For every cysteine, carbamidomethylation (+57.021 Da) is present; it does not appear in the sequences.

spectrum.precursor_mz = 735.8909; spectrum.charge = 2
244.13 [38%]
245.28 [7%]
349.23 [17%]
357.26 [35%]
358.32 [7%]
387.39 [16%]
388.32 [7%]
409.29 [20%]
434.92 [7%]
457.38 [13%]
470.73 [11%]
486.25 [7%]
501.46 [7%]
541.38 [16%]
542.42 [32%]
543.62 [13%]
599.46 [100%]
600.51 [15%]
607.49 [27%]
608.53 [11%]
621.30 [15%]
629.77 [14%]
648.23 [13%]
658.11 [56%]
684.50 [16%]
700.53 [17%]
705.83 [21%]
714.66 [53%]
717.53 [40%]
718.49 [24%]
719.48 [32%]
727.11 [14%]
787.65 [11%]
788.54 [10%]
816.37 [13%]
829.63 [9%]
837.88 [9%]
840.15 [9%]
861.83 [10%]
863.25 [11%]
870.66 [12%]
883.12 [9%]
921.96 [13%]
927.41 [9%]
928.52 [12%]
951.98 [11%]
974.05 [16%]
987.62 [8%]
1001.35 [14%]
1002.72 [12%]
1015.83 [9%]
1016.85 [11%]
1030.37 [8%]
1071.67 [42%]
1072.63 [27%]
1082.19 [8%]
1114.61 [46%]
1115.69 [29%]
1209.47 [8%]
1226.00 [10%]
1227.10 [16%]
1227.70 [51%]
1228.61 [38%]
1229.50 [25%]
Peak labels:
ion	m/z
y2	244.13
y3	357.26
y6	684.50
y7	870.66
y10	1071.67
y12++	658.11
b4	457.38
b10	1114.61
b11	1227.70
precursor-H2O++	727.11
y3 M+1	358.32
y10 M+1	1072.63
b10 M+1	1115.69
b11 M+1	1228.61
Peptide matches:
* (+43.01)-LGWGSGWDVLLPK | 45%
* (+43.01)-LGWGSGWDVLIPK | 45%
These differ only by I and L, which have the same mass.
Precursor neutral mass: 1469.767 Da

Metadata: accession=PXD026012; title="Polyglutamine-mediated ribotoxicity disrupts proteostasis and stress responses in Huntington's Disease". Organisms in this study: Homo sapiens and Mus musculus. Conditions of this sample: method: CID, ion trap MS/MS peak list (MaxQuant). The peptides come from proteins digested with trypsin. Low-resolution MS/MS; allow 0.5 m/z on fragment masses.